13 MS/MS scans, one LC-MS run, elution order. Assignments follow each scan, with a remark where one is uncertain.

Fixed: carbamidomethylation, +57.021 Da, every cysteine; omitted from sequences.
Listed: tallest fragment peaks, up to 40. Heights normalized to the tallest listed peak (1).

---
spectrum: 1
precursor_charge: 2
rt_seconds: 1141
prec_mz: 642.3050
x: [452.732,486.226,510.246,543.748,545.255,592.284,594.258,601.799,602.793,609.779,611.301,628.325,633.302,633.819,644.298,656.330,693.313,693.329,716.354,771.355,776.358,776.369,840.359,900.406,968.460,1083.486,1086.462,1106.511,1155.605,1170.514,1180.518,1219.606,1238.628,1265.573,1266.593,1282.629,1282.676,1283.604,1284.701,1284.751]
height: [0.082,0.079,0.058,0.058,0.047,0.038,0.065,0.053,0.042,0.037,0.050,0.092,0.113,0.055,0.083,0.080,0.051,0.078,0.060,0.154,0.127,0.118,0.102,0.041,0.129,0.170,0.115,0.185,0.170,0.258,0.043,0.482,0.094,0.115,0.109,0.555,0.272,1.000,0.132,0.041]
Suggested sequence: ISDKM(+15.99)EEM(+15.99)LR
Assignment confidence: 99%
Modifications: oxidation on M5 and oxidation on M8; Backbone bonds with an ion: 5 of 9; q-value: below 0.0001; Measured neutral mass: 1282.595 Da
Interpreted peaks:
* 693.329 = y5
* 840.359 = y6
* 968.460 = y7
* 1083.486 = y8
* 1170.514 = y9
* 776.369 = y6-CH4SO
* 656.330 = b6-CH4SO
* 633.302 = p-H2O++
* 1283.604 = p

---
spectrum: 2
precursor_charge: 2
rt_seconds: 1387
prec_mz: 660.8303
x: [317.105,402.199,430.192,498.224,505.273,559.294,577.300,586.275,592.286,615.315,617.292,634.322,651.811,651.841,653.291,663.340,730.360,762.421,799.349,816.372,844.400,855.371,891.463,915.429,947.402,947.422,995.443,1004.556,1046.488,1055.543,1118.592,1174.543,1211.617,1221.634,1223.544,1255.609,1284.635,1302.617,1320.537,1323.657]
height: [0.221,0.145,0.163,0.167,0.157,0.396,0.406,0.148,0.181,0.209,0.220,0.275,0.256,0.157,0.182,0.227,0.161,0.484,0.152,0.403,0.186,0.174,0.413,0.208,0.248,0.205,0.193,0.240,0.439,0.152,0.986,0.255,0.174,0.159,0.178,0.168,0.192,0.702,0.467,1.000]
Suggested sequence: SDNLEKEMVQK
Assignment confidence: 99%
Modifications: none; Backbone bonds with an ion: 9 of 10; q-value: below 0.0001; Measured neutral mass: 1319.646 Da
Interpreted peaks:
* 505.273 = y4
* 634.322 = y5
* 762.421 = y6
* 891.463 = y7
* 1004.556 = y8
* 1118.592 = y9
* 317.105 = b3
* 430.192 = b4
* 816.372 = b7
* 947.422 = b8
* 1046.488 = b9
* 1174.543 = b10
* 617.292 = y5-NH3
* 799.349 = b7-NH3
* 402.199 = a4
* 651.811 = p-H2O++

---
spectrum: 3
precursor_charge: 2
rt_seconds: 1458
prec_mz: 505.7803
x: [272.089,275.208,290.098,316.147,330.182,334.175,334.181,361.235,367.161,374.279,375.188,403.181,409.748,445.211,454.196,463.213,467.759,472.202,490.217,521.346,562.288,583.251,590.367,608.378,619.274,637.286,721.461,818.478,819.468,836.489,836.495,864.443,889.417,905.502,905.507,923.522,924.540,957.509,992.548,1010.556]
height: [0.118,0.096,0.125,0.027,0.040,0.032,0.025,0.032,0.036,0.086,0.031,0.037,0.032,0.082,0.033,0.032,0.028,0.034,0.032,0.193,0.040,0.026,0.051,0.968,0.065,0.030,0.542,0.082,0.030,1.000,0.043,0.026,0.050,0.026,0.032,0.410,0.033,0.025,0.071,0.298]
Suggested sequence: SSDLSFVKK
Assignment confidence: 99%
Modifications: none; Backbone bonds with an ion: 8 of 8; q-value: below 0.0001; Measured neutral mass: 1009.546 Da
Interpreted peaks:
* 275.208 = y2
* 374.279 = y3
* 521.346 = y4
* 608.378 = y5
* 721.461 = y6
* 361.235 = y6++
* 836.489 = y7
* 923.522 = y8
* 290.098 = b3
* 403.181 = b4
* 490.217 = b5
* 637.286 = b6
* 864.443 = b8
* 590.367 = y5-H2O
* 818.478 = y7-H2O
* 819.468 = y7-NH3
* 905.507 = y8-H2O
* 272.089 = b3-H2O
* 472.202 = b5-H2O
* 619.274 = b6-H2O
* 375.188 = a4
* 1010.556 = p
* 334.175 = int. SFV

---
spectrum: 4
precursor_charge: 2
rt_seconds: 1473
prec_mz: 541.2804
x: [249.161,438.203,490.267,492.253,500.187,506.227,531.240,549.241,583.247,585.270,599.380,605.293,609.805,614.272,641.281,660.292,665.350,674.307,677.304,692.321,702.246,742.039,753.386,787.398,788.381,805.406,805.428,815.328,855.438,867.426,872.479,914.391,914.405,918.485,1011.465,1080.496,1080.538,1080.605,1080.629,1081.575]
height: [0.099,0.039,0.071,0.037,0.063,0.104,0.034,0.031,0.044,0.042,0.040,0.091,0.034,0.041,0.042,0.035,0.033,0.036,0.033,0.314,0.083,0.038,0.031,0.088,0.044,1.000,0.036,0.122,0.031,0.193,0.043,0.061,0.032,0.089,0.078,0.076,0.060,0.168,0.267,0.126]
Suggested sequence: YILSDNTQK
Assignment confidence: 99%
Modifications: none; Backbone bonds with an ion: 5 of 8; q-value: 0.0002; Measured neutral mass: 1080.546 Da
Interpreted peaks:
* 490.267 = y4
* 605.293 = y5
* 692.321 = y6
* 805.406 = y7
* 918.485 = y8
* 674.307 = y6-H2O
* 787.398 = y7-H2O
* 788.381 = y7-NH3
* 249.161 = a2

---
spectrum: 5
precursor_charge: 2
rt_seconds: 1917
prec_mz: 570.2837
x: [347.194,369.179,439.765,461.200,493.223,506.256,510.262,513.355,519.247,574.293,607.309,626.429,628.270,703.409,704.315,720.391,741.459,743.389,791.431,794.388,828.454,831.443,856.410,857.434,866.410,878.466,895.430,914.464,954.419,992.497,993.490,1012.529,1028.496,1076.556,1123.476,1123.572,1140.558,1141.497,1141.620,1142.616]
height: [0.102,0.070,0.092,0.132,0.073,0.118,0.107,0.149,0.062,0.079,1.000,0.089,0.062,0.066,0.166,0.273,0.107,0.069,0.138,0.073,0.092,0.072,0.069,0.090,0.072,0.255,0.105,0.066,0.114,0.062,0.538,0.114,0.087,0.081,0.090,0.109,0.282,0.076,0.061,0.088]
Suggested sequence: FNSALPYAEK
Assignment confidence: 90%
Modifications: none; Backbone bonds with an ion: 7 of 9; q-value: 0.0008; Measured neutral mass: 1138.553 Da
Interpreted peaks:
* 347.194 = y3
* 510.262 = y4
* 607.309 = y5
* 720.391 = y6
* 791.431 = y7
* 878.466 = y8
* 992.497 = y9
* 493.223 = y4-NH3
* 461.200 = int. PYAE

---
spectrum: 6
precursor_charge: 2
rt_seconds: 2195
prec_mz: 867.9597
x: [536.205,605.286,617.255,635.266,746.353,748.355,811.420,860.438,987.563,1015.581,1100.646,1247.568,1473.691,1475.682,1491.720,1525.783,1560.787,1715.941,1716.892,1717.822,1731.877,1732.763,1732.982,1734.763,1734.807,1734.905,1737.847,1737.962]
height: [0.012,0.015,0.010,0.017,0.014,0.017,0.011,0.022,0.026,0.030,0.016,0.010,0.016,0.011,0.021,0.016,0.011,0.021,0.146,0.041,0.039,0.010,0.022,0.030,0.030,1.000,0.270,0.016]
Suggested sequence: EAGYDVIKTQIINDR
Assignment confidence: 90%
Modifications: none; Backbone bonds with an ion: 4 of 14; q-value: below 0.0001; Protein match: Arginine--tRNA ligase (argS, A0A3M7TKI0); Species: Chryseobacterium nematophagum; Measured neutral mass: 1733.905 Da
Interpreted peaks:
* 987.563 = y8
* 1100.646 = y9
* 536.205 = b5
* 635.266 = b6
* 748.355 = b7
* 1560.787 = b14
* 617.255 = b6-H2O
* 1734.905 = p

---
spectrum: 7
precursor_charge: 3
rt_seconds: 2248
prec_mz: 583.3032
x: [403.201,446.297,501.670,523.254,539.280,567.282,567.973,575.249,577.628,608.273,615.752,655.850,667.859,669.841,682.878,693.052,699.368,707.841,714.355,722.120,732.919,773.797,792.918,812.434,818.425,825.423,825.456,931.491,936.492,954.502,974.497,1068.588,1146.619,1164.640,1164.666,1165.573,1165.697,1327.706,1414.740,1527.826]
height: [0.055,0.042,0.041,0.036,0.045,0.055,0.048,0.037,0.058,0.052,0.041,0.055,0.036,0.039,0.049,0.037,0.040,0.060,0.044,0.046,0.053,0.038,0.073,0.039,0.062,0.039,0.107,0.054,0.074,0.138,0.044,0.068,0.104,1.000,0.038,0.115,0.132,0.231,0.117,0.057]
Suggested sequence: YGISYPLENQHVLSK
Assignment confidence: 99%
Modifications: none; Backbone bonds with an ion: 9 of 14; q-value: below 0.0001; Measured neutral mass: 1746.888 Da
Interpreted peaks:
* 446.297 = y4
* 825.456 = y7
* 954.502 = y8
* 1164.640 = y10
* 1327.706 = y11
* 1414.740 = y12
* 1527.826 = y13
* 792.918 = y14++
* 1165.573 = b10
* 936.492 = y8-H2O
* 1146.619 = y10-H2O
* 655.850 = y11-NH3++
* 699.368 = y12-NH3++
* 403.201 = b4-H2O
* 577.628 = p-NH3+++

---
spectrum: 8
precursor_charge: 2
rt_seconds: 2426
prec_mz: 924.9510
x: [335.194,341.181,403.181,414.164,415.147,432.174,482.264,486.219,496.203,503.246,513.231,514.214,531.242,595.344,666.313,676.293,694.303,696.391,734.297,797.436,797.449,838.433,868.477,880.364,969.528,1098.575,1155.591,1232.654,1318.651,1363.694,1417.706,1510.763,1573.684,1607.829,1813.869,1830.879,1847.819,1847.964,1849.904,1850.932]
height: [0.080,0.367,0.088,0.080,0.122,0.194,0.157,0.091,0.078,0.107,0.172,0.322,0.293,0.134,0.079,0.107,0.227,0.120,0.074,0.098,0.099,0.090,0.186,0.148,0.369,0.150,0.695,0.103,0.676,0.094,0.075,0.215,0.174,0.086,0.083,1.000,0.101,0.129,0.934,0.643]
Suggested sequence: QSSEVYGETATTLFSTK
Assignment confidence: 99%
Modifications: none; Backbone bonds with an ion: 11 of 16; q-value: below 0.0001; Protein match: Glycerol kinase (glpK, A0A3M7TBV5); Species: Chryseobacterium nematophagum; Measured neutral mass: 1847.887 Da
Interpreted peaks:
* 335.194 = y3
* 482.264 = y4
* 595.344 = y5
* 696.391 = y6
* 797.436 = y7
* 868.477 = y8
* 969.528 = y9
* 1098.575 = y10
* 1155.591 = y11
* 1318.651 = y12
* 1417.706 = y13
* 432.174 = b4
* 531.242 = b5
* 694.303 = b6
* 880.364 = b8
* 414.164 = b4-H2O
* 415.147 = b4-NH3
* 513.231 = b5-H2O
* 514.214 = b5-NH3
* 676.293 = b6-H2O
* 734.297 = b7-NH3
* 503.246 = a5
* 666.313 = a6
* 403.181 = int. SSEV

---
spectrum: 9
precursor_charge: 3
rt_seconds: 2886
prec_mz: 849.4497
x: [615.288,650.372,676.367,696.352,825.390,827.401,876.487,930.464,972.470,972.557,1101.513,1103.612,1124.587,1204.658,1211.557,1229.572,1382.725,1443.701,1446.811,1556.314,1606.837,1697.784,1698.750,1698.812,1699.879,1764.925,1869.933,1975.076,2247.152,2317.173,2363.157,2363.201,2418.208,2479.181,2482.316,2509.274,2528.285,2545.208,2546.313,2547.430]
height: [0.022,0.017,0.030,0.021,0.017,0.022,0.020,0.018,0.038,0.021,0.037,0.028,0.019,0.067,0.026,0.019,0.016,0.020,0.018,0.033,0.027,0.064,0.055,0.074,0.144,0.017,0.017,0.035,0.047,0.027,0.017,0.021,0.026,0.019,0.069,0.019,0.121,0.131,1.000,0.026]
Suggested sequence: KTSM(+15.99)VLLSLNTLQEFEEYKEK
Assignment confidence: 99%
Modifications: oxidation on M4; Backbone bonds with an ion: 11 of 20; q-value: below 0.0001; Measured neutral mass: 2545.327 Da
Interpreted peaks:
* 696.352 = y5
* 825.390 = y6
* 972.470 = y7
* 1101.513 = y8
* 1229.572 = y9
* 615.288 = y9++
* 1443.701 = y11
* 2317.173 = y19
* 2418.208 = y20
* 676.367 = b6
* 876.487 = b8
* 1103.612 = b10
* 1204.658 = b11
* 1211.557 = y9-H2O
* 827.401 = y13-NH3++
* 972.557 = b9-NH3
* 650.372 = b12-H2O++
* 2546.313 = p

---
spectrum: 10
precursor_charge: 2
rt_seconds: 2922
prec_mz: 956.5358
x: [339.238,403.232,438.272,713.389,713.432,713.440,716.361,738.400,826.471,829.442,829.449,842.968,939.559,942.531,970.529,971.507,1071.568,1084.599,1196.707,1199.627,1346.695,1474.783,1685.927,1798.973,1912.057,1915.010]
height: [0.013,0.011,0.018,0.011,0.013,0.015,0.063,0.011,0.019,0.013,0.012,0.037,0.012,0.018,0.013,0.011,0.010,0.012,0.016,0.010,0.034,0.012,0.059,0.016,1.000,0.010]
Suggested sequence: INPIKFQEILPTDIDR
Assignment confidence: 99%
Modifications: none; Backbone bonds with an ion: 10 of 15; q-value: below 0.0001; Protein match: DUF4468 domain-containing protein (D1632_10420, A0A3M7LDC8); Species: Chryseobacterium nematophagum; Measured neutral mass: 1911.057 Da
Interpreted peaks:
* 403.232 = y3
* 716.361 = y6
* 829.442 = y7
* 942.531 = y8
* 1071.568 = y9
* 1199.627 = y10
* 1346.695 = y11
* 1474.783 = y12
* 842.968 = y14++
* 1798.973 = y15
* 438.272 = b4
* 713.432 = b6
* 970.529 = b8
* 1196.707 = b10
* 1912.057 = p

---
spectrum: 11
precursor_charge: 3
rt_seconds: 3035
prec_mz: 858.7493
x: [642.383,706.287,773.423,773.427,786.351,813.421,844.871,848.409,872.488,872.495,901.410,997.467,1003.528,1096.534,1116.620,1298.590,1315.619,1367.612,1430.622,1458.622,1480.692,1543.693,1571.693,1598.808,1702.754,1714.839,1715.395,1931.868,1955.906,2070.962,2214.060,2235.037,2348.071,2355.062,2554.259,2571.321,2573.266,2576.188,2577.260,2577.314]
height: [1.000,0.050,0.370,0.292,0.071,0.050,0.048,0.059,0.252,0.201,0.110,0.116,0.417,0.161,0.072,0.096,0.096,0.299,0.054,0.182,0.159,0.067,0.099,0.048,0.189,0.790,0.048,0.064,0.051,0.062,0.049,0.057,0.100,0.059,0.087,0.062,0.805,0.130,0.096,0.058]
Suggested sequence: TFNDKYDIVSDCIMVMPPTSIK
Assignment confidence: 90%
Modifications: only the fixed ones; Backbone bonds with an ion: 8 of 21; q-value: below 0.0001; Measured neutral mass: 2573.226 Da
Interpreted peaks:
* 642.383 = y6
* 773.423 = y7
* 872.488 = y8
* 1003.528 = y9
* 1116.620 = y10
* 997.467 = b8
* 1096.534 = b9
* 1298.590 = b11
* 1458.622 = b12
* 1571.693 = b13
* 786.351 = b13++
* 1702.754 = b14
* 901.410 = b15++
* 1430.622 = a12

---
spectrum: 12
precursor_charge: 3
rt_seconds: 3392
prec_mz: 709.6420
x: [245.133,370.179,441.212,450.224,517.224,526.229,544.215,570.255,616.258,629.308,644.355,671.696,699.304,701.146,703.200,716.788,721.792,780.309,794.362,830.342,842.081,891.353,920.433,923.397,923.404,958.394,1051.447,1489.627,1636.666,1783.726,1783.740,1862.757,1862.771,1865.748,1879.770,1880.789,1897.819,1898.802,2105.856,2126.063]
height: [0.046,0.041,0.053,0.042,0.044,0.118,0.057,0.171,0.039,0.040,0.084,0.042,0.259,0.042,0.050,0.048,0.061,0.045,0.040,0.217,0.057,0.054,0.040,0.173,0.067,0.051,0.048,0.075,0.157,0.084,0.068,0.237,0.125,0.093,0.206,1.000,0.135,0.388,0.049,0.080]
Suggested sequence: DIPFFGFTDEQMEEYMK
Assignment confidence: 90%
Modifications: none; Backbone bonds with an ion: 7 of 16; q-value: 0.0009; Protein match: Uncharacterized protein (D1632_08645, A0A3M7LDV1); Species: Chryseobacterium nematophagum; Measured neutral mass: 2125.904 Da
Interpreted peaks:
* 441.212 = y3
* 570.255 = y4
* 699.304 = y5
* 830.342 = y6
* 958.394 = y7
* 544.215 = y8++
* 1898.802 = y15
* 716.788 = y11-H2O++
* 1636.666 = y13-H2O
* 1783.740 = y14-H2O
* 1880.789 = y15-H2O

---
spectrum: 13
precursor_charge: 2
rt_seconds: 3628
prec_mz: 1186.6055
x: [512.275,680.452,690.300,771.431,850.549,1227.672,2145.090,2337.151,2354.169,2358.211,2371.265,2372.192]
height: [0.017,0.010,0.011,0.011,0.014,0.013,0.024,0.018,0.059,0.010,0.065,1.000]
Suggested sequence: DLTCISNNAGVDDFGLGLLLHK
Assignment confidence: 60%
Close rivals: none of these (confidence 40%)
Measured neutral mass: 2371.196 Da
Interpreted peaks:
* 680.452 = y6
* 850.549 = y8
* 1227.672 = y11
* 690.300 = b6
* 2372.192 = p

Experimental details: Species of origin: Chryseobacterium nematophagum. Overnight culture supernatants were filtered and proteins precipitated with TCA, then digested with trypsin by FASP. Peptides were run by nanoLC on a C18 Aurora column coupled to a timsTOF HT in DDA-PASEF mode. Cleaved with trypsin. Instrument: timsTOF HT.